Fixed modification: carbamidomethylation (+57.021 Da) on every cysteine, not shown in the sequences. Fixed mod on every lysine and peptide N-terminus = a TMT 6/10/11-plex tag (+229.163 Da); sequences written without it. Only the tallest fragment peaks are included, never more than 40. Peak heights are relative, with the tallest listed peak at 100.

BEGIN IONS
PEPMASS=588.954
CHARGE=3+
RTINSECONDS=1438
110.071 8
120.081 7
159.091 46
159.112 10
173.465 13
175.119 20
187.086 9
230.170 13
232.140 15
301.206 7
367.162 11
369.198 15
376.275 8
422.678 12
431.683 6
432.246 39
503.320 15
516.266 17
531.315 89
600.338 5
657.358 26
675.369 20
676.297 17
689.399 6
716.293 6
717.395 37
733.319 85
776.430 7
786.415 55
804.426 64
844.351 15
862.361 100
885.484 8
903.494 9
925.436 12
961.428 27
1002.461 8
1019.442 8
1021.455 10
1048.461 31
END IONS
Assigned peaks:
y1 +R 175.119
y2 +G 232.140
y3 +H 369.198
y4 +F 516.266
y5 +C 676.297
y6 +G 733.319
y6^2 367.162
y7 +E 862.361
y7^2 431.683
y8 +V 961.428
y9 +S 1048.461
b1 +A 301.206
b2 +M 432.246
b3 +V 531.315
b4 +W 717.395
b5 +S 804.426
b6 +V 903.494
y6-NH3 716.293
y7-H2O 844.351
y7-H2O^2 422.678
b5-H2O 786.415
b6-H2O 885.484
a3 503.320
a4 689.399
a5 776.430
H immonium 110.071
F immonium 120.081
W immonium 159.091
tag ion 230.170
Putative IDs:
  AMVWSVEGCFHGR, probability 0.99
Matched intensity: 86%; Bond coverage: 12 of 12; Species: Chaetomium thermophilum; Precursor neutral mass: 1763.840 Da

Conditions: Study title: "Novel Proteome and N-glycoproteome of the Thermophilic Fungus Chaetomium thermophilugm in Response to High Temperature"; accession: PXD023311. This sample is of Thermochaetoides thermophila origin. Sample conditions: strain: CGMCC 3.17990; material: mycelium; medium: CCM medium; time: 3 days growth; temperature: 30, 50 and 55 °C mixed in one TMT set; fraction: 18. Digestion protease: trypsin. How were the spectra acquired? On Q Exactive Plus, using HCD.